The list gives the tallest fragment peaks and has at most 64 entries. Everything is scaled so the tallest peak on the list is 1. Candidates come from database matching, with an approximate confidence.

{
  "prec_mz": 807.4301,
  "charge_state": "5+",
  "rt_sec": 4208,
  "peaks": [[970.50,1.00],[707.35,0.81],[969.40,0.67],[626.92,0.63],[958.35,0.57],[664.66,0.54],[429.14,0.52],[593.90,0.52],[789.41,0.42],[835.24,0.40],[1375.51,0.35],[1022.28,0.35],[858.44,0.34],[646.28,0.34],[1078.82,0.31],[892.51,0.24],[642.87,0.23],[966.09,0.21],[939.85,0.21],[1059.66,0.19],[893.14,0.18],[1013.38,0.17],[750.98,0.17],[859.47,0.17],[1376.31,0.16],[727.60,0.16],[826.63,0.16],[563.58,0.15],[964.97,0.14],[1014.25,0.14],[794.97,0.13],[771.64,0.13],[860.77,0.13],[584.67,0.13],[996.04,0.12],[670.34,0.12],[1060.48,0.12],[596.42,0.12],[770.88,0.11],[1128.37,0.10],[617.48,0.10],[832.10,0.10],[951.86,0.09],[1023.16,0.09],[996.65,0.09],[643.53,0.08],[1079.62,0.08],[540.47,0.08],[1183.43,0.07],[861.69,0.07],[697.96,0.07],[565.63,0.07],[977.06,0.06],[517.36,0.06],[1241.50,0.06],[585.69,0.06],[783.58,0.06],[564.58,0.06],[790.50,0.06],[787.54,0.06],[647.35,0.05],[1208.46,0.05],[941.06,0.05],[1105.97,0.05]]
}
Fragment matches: 517.36 is y4, 646.28 is y5 +E, 858.44 is y7 +PD, 727.60 is y9^2 +YK[+304.2071], 770.88 is y10^2 +S, 835.24 is y11^2 +Q, 892.51 is y12^2 +D, 958.35 is y13^2 +M, 1022.28 is y14^2 +Q, 1078.82 is y15^2 +L, 1128.37 is y16^2 +V, 1208.46 is y17^2 +C[+57.0215], 1375.51 is y20^2 +GNY, 642.87 is b3^2 +[+304.2071]-K[+304.2071]K[+304.2071]N[+0.9840], 939.85 is b8^2, 996.04 is b9^2 +L, 750.98 is b11^3 +QM, 1183.43 is b12^2 +D, 789.41 is b12^3, 832.10 is b13^3 +Q, 647.35 is y5 M+1, 859.47 is y7 M+1
Proposed peptides:
1. [+304.2071]-K[+304.2071]K[+304.2071]N[+0.9840]GNYC[+57.0215]VLQMDQSYK[+304.2071]PDENEVR (0.90)
Mods: a TMTpro tag on the N-terminus, a TMTpro tag on K1, a TMTpro tag on K2, deamidation on N3, carbamidomethylation on C7 and a TMTpro tag on K16
Elemental formula: C150[13C]28H286N38[15N]8O54S2
Theoretical neutral mass: 4032.1191 Da
Intensity explained: 37%
Protein: Bifunctional purine biosynthesis protein ATIC (ATIC, P31939)
Order taken from the database: K1-N3, G4-Y6, Y15-K16, P17-D18, N20-R23

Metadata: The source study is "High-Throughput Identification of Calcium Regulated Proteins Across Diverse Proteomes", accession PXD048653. The sample material stems from Homo sapiens. Sample conditions: strain: HEK293T; material: cell lysate, soluble fraction after heating; treatment: thermal gradient 42-62 °C (PISA); fraction: 2. Digestion protease: trypsin. The peptide ions were fragmented by CID; the mass spectrometer was Orbitrap Eclipse. Expect fragment mass errors of up to 0.5 m/z.